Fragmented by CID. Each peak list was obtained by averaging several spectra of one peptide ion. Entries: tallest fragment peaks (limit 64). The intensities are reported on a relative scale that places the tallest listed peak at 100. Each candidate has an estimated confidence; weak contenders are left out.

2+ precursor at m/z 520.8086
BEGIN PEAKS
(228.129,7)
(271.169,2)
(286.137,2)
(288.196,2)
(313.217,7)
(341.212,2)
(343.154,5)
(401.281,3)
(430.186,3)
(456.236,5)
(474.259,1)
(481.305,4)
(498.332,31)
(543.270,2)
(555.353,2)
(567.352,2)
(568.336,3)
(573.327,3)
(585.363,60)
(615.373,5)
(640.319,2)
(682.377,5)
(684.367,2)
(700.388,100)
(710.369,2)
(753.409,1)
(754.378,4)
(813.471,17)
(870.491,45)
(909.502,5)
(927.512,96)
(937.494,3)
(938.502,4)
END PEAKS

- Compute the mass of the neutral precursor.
  A neutral mass of 1039.603 Da follows from (m/z − 1.00728) × 2.

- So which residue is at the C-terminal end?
  Arginine, i.e. R.

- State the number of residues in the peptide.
  A total of 10 residues.

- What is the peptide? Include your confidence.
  {"LGGLDSPIIR": "99%"}

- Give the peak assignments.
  {"y6": 700.388, "y9": 927.512, "y5": 585.363, "y8": 870.491, "y4": 498.332, "y7": 813.471, "a4": 313.217, "b3": 228.129, "y6-H2O": 682.377, "b5": 456.236, "y9-H2O": 909.502, "GGLD internal": 343.154, "y4-NH3": 481.305, "y5-NH3": 568.336, "y3": 401.281, "GLD internal": 286.137, "y5-H2O": 567.352, "b4": 341.212, "y2-NH3": 271.169, "b7": 640.319, "y2": 288.196, "b6": 543.270, "b8": 753.409}

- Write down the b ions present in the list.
  b3, b4, b5, b6, b7 and b8.

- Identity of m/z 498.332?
  m/z 498.332 is due to y4, that is, the last 4 residues (PIIR), charge 1+.